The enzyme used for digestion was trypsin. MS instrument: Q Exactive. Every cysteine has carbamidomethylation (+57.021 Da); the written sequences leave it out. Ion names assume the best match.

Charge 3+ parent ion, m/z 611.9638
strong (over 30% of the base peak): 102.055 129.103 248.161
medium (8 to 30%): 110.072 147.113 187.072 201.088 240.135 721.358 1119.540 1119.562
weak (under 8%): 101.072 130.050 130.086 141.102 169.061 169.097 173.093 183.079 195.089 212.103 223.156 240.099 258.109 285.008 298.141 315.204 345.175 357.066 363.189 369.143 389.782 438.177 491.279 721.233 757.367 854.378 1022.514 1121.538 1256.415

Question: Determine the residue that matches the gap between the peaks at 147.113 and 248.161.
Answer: The interval measures 101.048 and matches threonine (T), residue mass 101.048.

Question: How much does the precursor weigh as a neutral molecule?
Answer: Computed: 1832.870 Da. Method: (m/z − 1.00728) × 3.

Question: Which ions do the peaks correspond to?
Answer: y1 +K = 147.113, y2 +T = 248.161, y3 +D = 363.189, y4 +K = 491.279, y10 = 1119.562, b2 +EG = 187.072, b3 +A = 258.109, y1-H2O = 129.103, y1-NH3 = 130.086, y3-H2O = 345.175, y3-H2O^2 = 173.093, b2-H2O = 169.061, b3-H2O = 240.099, b4-H2O = 369.143, a1 = 102.055, int(PAE) = 298.141

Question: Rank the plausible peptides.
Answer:
1) EGAEAEKPAETTEKDTK [near certain]

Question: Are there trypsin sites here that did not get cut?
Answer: The number of missed sites is 1: after K14.

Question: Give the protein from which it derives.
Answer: Protein GrpE (grpE, A0A0B7GTD2, Treponema phagedenis), residues 204 to 220.

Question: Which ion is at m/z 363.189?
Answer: The peak at m/z 363.189 is the ion y3, which here means the last 3 residues (DTK), charge 1+.

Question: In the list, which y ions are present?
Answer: y1, y2, y3, y4 and y10.